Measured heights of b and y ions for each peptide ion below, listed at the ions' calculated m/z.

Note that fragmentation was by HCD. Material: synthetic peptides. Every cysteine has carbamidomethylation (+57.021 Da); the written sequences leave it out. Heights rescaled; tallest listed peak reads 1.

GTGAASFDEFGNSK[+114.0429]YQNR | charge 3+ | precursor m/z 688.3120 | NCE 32
159.076 (0.350) b2
175.119 (0.150) y1
216.098 (0.100) b3
287.135 (0.240) b4
289.162 (0.290) y2
358.172 (0.060) b5
411.714 (0.030) y5^2
417.220 (0.420) y3
455.230 (0.090) y6^2
512.252 (0.060) y7^2
540.763 (0.080) y8^2
580.284 (0.870) y4
614.297 (0.210) y9^2
678.818 (0.060) y10^2
736.332 (0.140) y11^2
809.866 (0.100) y12^2
822.422 (0.280) y5
853.382 (0.150) y13^2
888.900 (0.070) y14^2
909.454 (0.440) y6
924.419 (0.030) y15^2
952.930 (0.040) y16^2
1023.497 (0.290) y7
1080.518 (1.000) y8
1227.587 (0.450) y9
1356.629 (0.160) y10
1471.656 (0.200) y11
1618.724 (0.040) y12
1705.756 (0.010) y13

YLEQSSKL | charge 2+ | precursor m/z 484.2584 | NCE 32
132.102 (0.100) y1
260.197 (0.330) y2
277.155 (0.460) b2
347.229 (0.220) y3
402.727 (0.020) y7^2
406.197 (0.070) b3
434.261 (0.440) y4
534.256 (0.030) b4
562.320 (0.230) y5
691.362 (1.000) y6
804.446 (0.430) y7

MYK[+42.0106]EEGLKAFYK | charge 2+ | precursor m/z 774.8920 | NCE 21
147.113 (0.340) y1
295.111 (0.110) b2
310.176 (0.450) y2
457.245 (0.130) y3
465.217 (0.600) b3
528.282 (0.360) y4
594.259 (0.200) b4
627.840 (1.000) y10^2
656.377 (0.300) y5
709.372 (0.430) y11^2
723.302 (0.090) b5
826.482 (0.350) y7
893.407 (0.120) b7
955.525 (0.300) y8
1084.567 (0.680) y9
1239.608 (0.190) b10
1254.673 (0.280) y10
1402.671 (0.270) b11

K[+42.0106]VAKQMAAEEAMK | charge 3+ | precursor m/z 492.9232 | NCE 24
147.113 (0.160) y1
270.181 (0.170) b2
278.153 (0.050) y2
299.190 (0.070) b5^2
339.660 (0.090) y6^2
341.218 (0.070) b3
349.190 (0.070) y3
364.710 (0.170) b6^2
375.179 (0.060) y7^2
400.228 (0.320) b7^2
435.747 (0.100) b8^2
440.699 (0.040) y8^2
469.313 (0.130) b4
478.233 (0.160) y4
500.268 (0.080) b9^2
504.728 (0.020) y9^2
564.790 (0.080) b10^2
568.776 (0.070) y10^2
597.372 (0.340) b5
600.308 (0.060) b11^2
604.294 (0.620) y11^2
607.276 (0.350) y5
653.828 (0.150) y12^2
678.313 (1.000) y6
728.412 (0.180) b6
749.350 (0.510) y7
799.449 (0.100) b7
870.487 (0.030) b8
880.390 (0.120) y8
1008.449 (0.040) y9

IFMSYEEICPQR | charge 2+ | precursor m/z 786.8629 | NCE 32
175.119 (0.160) y1
261.160 (0.970) b2
303.178 (0.050) y2
392.200 (0.060) b3
400.230 (0.540) y3
479.232 (0.040) b4
547.750 (0.020) y8^2
560.261 (0.600) y4
673.345 (0.420) y5
802.388 (0.510) y6
900.381 (0.040) b7
931.430 (0.680) y7
1094.494 (0.510) y8
1181.526 (1.000) y9
1312.566 (0.840) y10
1459.634 (0.100) y11

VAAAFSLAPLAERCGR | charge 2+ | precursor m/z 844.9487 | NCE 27
171.113 (0.317) b2
175.119 (0.533) y1
242.150 (0.633) b3
313.187 (0.600) b4
392.171 (0.283) y3
460.255 (0.367) b5
515.267 (0.250) y9^2
548.272 (0.600) y4
615.325 (0.233) y11^2
660.372 (0.283) b7
688.859 (0.283) y12^2
731.409 (0.667) b8
759.896 (0.767) y14^2
828.461 (0.200) b9
958.489 (1.000) y8
1029.526 (0.600) y9
1142.610 (0.300) y10
1229.642 (0.383) y11
1376.710 (0.267) y12
1514.778 (0.200) b15

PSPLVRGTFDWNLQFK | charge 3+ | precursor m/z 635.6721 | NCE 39
147.113 (0.726) y1
185.092 (0.767) b2
294.181 (1.000) y2
422.240 (0.219) y3
535.324 (0.247) y4
535.785 (0.082) b10^2
649.367 (0.192) y5
706.359 (0.055) y11^2
755.894 (0.068) y12^2
812.436 (0.164) y13^2
835.446 (0.192) y6
860.962 (0.247) y14^2
904.478 (0.110) y15^2
950.473 (0.055) y7
1070.563 (0.123) b10
1255.611 (0.068) y10
1370.685 (0.041) b12

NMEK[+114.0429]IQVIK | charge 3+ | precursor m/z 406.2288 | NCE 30
147.113 (1.000) y1
244.166 (0.030) y4^2
246.091 (0.180) b2
260.197 (0.620) y2
359.265 (0.480) y3
375.133 (0.100) b3
421.777 (0.060) y6^2
487.324 (0.550) y4
551.818 (0.080) y8^2
600.408 (0.370) y5
617.271 (0.040) b4
842.546 (0.040) y6